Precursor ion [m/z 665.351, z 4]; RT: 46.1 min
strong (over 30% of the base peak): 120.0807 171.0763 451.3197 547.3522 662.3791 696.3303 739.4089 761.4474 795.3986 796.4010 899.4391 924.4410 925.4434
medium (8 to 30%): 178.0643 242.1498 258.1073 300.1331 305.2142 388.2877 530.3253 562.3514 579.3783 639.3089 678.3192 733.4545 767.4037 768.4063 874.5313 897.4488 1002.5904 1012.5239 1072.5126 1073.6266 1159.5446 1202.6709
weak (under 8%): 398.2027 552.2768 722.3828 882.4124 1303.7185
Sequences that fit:
1) NK(tmtpro)DVLQAETSQQLC(cam)C(cam)QK(tmtpro) (very high)
Elemental formula: C98[13C]14H190N28[15N]4O37S2
Theoretical neutral mass: 2657.3762 Da
Intensity explained: 46%
Bonds covered: 13 of 16
Protein: Sorting nexin (Snx6, F7FPM8)
Location: 342-358
Species: Rattus norvegicus
Precursor neutral mass: 2657.375 Da
Order not shown by the fragments: N1-K2, S10-Q12
Peak identities: 242.1498 [LQ internal], 305.2142 [tag ion], 451.3197 [y1], 530.3253 [b2-NH3], 547.3522 [b2], 562.3514 [y2-NH3], 579.3783 [y2], 662.3791 [b3], 722.3828 [y3-NH3], 733.4545 [a4], 739.4089 [y3], 761.4474 [b4], 874.5313 [b5], 882.4124 [y4-NH3], 899.4391 [y4], 1002.5904 [b6], 1012.5239 [y5], 1073.6266 [b7], 1202.6709 [b8], 1303.7185 [b9]

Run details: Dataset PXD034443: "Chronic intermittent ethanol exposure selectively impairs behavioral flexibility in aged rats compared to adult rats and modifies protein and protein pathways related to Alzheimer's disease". Biological source: Rattus norvegicus. Sample details: material: hippocampus; time: young adult (8 weeks old at start); tmt mix: ethanol gavage and water gavage rats; fraction: 20. Proteolysis: trypsin. The instrument was Q Exactive HF.